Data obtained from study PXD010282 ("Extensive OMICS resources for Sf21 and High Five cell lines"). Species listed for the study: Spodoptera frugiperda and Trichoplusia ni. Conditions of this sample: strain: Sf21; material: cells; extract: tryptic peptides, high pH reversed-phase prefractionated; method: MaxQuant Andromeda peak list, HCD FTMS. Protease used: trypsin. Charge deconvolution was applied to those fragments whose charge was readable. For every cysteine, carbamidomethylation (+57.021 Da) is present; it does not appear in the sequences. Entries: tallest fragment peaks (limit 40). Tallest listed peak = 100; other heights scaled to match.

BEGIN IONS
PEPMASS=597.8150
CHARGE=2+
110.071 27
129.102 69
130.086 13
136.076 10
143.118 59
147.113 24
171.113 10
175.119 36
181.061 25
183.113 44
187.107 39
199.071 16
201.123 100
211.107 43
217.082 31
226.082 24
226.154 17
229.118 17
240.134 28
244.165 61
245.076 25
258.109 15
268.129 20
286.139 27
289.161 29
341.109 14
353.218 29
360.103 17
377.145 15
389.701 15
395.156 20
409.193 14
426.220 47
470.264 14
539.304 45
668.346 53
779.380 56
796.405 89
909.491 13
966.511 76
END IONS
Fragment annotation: 175.119 [y1] | 289.161 [y2] | 426.220 [y3] | 539.304 [y4] | 668.346 [y5] | 796.405 [y6] | 909.491 [y7] | 966.511 [y8] | 229.118 [b2] | 286.139 [b3] | 409.193 [y3-NH3] | 779.380 [y6-NH3] | 389.701 [y6-H2O++] | 211.107 [b2-H2O] | 268.129 [b3-H2O] | 201.123 [a2] | 143.118 [GI-CO internal] | 171.113 [GI internal] | 258.109 [QE internal] | 110.071 [imm H]
Hits:
- EVGIQEIHNR (prob. 99%)
Mods: none
Elemental formula: C50H83N17O17
Precursor mass error: +0.1 ppm
Backbone bonds with an ion: 8 of 9
Order not fixed by the main ion series: E1-V2